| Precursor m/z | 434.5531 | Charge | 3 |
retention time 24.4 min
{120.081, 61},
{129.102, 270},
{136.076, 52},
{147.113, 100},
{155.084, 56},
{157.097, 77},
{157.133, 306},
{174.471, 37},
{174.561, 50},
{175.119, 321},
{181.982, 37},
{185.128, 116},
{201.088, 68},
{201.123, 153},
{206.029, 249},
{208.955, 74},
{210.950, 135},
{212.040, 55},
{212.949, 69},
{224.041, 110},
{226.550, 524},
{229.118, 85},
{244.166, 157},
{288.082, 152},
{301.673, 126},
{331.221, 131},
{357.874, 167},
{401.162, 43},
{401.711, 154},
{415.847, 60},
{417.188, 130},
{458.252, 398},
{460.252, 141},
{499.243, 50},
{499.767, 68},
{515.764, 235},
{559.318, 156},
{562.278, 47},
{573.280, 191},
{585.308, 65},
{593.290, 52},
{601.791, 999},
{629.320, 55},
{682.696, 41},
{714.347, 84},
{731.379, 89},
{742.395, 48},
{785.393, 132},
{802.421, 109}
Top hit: VGDDIAEAAERR (confidence 99%)
Monoisotopic mass: 1300.6371 Da
Matched intensity: 60%
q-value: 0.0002
Precursor neutral mass: 1300.637 Da
Residues the ladder does not order: A8-E10
Peak labels: 175.119 -> y1+ | 331.221 -> y2+ | 301.673 -> y5++ | 731.379 -> y6+ | 802.421 -> y7+ | 401.711 -> y7++ | 458.252 -> y8++ | 515.764 -> y9++ | 573.280 -> y10++ | 601.791 -> y11++ | 157.097 -> b2+ | 585.308 -> y5-NH3+ | 714.347 -> y6-NH3+ | 785.393 -> y7-NH3+ | 129.102 -> a2+ | 157.133 -> internal-IA-CO | 185.128 -> internal-IA | 201.088 -> internal-AE | 201.123 -> internal-DI-CO | 229.118 -> internal-DI | 288.082 -> internal-GDD

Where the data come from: In terms of species, the sample is from Fomitopsis pinicola. Digestion was done with trypsin. The instrument used was Orbitrap Exploris 480.